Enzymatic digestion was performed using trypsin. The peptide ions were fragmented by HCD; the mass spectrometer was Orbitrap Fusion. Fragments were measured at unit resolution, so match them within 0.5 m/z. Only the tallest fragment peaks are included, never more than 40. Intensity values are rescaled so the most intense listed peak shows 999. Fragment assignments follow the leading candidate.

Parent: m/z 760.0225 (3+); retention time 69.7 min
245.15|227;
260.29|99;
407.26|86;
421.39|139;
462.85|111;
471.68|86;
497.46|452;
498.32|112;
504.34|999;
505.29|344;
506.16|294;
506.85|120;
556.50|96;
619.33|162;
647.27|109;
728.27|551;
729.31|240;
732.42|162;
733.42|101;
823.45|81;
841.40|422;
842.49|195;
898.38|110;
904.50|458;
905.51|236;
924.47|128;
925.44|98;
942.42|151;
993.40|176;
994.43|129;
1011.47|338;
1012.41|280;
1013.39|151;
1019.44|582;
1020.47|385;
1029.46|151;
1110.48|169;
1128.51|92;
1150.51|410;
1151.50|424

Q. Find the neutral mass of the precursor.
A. Evaluating 3 × (m/z − 1.00728) gives 2277.046 Da.

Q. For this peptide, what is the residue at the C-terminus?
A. Lysine, i.e. K.

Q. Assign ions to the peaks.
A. y2 260.29, y3 407.26, y4 504.34, y5 619.33, y6 732.42, y8 904.50, y9 1019.44, y10 1150.51, b7 728.27, b8 841.40, b8(2+) 421.39, b9 942.42, b9(2+) 471.68, b10 1029.46, b11 1128.51, b8-H2O 823.45, b9-H2O 924.47, b10-H2O 1011.47, b11-H2O 1110.48, y4+i 505.29, b7+i 729.31, y6+i 733.42, b8+i 842.49, y8+i 905.51, y9+i 1020.47

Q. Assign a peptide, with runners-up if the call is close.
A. TGHETSDITSVMDGDLDPFIK (99%)

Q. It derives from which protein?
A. Peptide chain release factor PrfB1, chloroplastic (PRFB1, Q9LVY0), residues 419 to 439; number of other genes with the same peptide: 3.

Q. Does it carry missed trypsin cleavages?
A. It has none.

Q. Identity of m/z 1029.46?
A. m/z 1029.46 is assigned as b10, that is, the first 10 residues (TGHETSDITS), charge 1+.